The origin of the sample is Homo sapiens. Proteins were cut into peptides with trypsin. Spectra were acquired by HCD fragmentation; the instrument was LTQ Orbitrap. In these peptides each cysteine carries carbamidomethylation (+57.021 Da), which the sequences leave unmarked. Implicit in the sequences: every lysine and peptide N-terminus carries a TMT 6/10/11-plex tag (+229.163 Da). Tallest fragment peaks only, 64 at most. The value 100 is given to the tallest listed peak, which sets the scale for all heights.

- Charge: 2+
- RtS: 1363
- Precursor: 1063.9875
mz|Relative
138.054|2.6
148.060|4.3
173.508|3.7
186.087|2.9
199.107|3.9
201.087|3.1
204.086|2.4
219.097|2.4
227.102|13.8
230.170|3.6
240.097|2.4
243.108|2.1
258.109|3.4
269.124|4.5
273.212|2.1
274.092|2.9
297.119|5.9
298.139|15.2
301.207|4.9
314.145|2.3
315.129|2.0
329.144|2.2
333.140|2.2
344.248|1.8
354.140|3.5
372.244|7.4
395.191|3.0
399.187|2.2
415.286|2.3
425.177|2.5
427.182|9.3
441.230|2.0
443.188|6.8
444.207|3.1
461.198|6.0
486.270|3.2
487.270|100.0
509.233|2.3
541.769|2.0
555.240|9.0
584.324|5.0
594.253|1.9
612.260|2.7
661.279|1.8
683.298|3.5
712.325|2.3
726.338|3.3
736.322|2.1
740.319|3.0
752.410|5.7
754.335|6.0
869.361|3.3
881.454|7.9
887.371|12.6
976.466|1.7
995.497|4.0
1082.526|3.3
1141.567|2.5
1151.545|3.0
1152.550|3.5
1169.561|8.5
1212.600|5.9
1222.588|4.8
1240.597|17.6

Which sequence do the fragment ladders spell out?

At charge 2+, a precursor m/z of 1063.9875 gives a neutral mass of 2125.960 Da.

y series (read from the C-terminus; start 19.018, water plus a proton):
y1 148.060: +129.042 = E
y2 219.097: +71.037 = A
y? 333.140: +114.043 = tentatively N, or G + G
y? 461.198: +128.058 = Q
y? 661.279: +200.081 = a mass that would fit A + E
y? 887.371: +226.092 = a mass that would fit E + P
Step from the last y ion to MH+: 1239.60 = a gap that this step does not resolve

Take a proton (1.007) as the start and read the b series from the N-terminus:
b1 301.207: +300.200 = A with the terminal +229.16
b2 372.244: +71.037 = A
b3 487.270: +115.026 = D
b4 584.324: +97.054 = P
b6 752.410: +168.086 = a mass that would fit A + P
b7 881.454: +129.044 = E
b8 995.497: +114.043 = N
b9 1082.526: +87.029 = S
b10 1169.561: +87.035 = S
b11 1240.597: +71.036 = A

Putting the steps together: AADP<168.086>ENSSA<226.092><200.081>Q<114.043>AE. This is not a full sequence.

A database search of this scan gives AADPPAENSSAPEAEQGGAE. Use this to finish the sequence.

- PA: calculated 168.090, observed 168.086
- PE: calculated 226.095, observed 226.092
- AE: calculated 200.080, observed 200.081
- GG: calculated 114.043, observed 114.043
The peptide's calculated mass is 2125.960 Da.

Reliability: confident, 99%
Peak labels: b3 (487.270); b11 (1240.597); int PAE (298.139); int PE (227.102); y9 (887.371); int PEAE (427.182); int PEAEQ (555.240); b10 (1169.561); b7 (881.454); b2 (372.244); y5-H2O (443.188); y5 (461.198); a11 (1212.600); b6 (752.410); b4 (584.324); b1 (301.207); b11-H2O (1222.588); y1 (148.060); b8 (995.497); int PE-CO (199.107); whole tag (230.170); b10-H2O isotope (1152.550); y3-H2O (258.109); y9-H2O (869.361); b9 (1082.526); y2-H2O (201.087); b10-H2O (1151.545); int PPAE (395.191); int QG (186.087); int PEAEQG (612.260); a10 (1141.567); y2 (219.097); int QGGA (314.145); int PPAEN (509.233); y4 (333.140); int AEQ (329.144); int QGG (243.108); a1 (273.212); y4-H2O (315.129); a2 (344.248); y7 (661.279)